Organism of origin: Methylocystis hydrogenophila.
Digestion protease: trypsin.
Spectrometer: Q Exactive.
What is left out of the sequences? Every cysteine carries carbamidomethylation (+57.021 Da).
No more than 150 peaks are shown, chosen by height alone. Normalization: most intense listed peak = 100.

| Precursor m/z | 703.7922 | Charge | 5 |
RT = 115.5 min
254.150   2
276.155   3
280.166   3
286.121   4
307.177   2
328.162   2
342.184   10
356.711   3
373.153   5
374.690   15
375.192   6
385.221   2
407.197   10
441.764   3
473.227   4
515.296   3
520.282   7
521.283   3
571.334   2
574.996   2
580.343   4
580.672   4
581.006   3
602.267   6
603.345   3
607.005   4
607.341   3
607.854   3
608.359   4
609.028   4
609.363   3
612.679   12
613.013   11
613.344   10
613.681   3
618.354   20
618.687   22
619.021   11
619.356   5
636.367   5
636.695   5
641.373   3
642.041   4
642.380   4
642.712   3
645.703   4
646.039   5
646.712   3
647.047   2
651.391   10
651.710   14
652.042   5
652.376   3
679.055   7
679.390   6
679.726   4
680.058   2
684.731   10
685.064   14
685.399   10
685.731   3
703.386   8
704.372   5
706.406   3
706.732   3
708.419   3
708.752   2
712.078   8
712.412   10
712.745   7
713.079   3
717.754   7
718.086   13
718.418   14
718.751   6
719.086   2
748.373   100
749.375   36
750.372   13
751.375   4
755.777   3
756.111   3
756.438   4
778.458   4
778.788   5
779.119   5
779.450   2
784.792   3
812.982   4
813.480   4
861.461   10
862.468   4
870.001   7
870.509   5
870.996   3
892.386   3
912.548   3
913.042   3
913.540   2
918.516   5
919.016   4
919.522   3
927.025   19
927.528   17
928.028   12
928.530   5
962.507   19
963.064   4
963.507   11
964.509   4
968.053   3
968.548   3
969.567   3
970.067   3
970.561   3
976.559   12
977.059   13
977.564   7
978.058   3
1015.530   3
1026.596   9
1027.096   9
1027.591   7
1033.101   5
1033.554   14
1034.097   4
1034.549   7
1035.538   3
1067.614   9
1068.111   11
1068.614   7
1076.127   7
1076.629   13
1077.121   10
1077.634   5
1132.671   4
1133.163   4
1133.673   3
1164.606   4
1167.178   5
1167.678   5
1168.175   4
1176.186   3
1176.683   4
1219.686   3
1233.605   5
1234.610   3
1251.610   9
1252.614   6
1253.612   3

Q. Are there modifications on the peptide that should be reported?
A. No.

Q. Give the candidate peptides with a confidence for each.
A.
  AKPPLPAHVGLFGKPTVINNVLSMATIPMIMEK: 0.99

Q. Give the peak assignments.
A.
276.155,y2
280.166,b3-17
328.162,int(NNV)
342.184,int(IPM)
374.690,y6^2+
375.192,y6^2+ iso1
407.197,y3
473.227,int(PMIM)
520.282,y4
521.283,y4 iso1
602.267,int(PMIME)
613.344,int(PPLPAH)
684.731,b20^3+
685.064,b20^3+ iso1
685.399,b20^3+ iso2
685.731,b20^3+ iso3
717.754,b21^3+
718.086,b21^3+ iso1
718.418,b21^3+ iso2
718.751,b21^3+ iso3
748.373,y6
749.375,y6 iso1
750.372,y6 iso2
751.375,y6 iso3
861.461,y7
862.468,y7 iso1
912.548,b18^2+
913.042,b18^2+ iso1
913.540,b18^2+ iso2
962.507,y8
963.507,y8 iso1
964.509,y8 iso2
969.567,b19^2+
970.067,b19^2+ iso1
970.561,b19^2+ iso2
1015.530,y9-18
1026.596,b20^2+
1027.096,b20^2+ iso1
1027.591,b20^2+ iso2
1033.554,y9
1034.549,y9 iso1
1067.614,b21-17^2+
1068.111,b21-17^2+ iso1
1068.614,b21-17^2+ iso2
1076.127,b21^2+
1076.629,b21^2+ iso1
1132.671,b22^2+
1133.163,b22^2+ iso1
1133.673,b22^2+ iso2
1167.178,b23-18^2+
1167.678,b23-18^2+ iso1
1168.175,b23-18^2+ iso2
1176.186,b23^2+
1176.683,b23^2+ iso1
1233.605,y11-18
1234.610,y11-18 iso1
1251.610,y11
1252.614,y11 iso1
1253.612,y11 iso2

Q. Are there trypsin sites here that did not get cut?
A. It has none.

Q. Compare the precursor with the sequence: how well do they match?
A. m/z calculated: 703.7928. Resulting error: -0.9 ppm.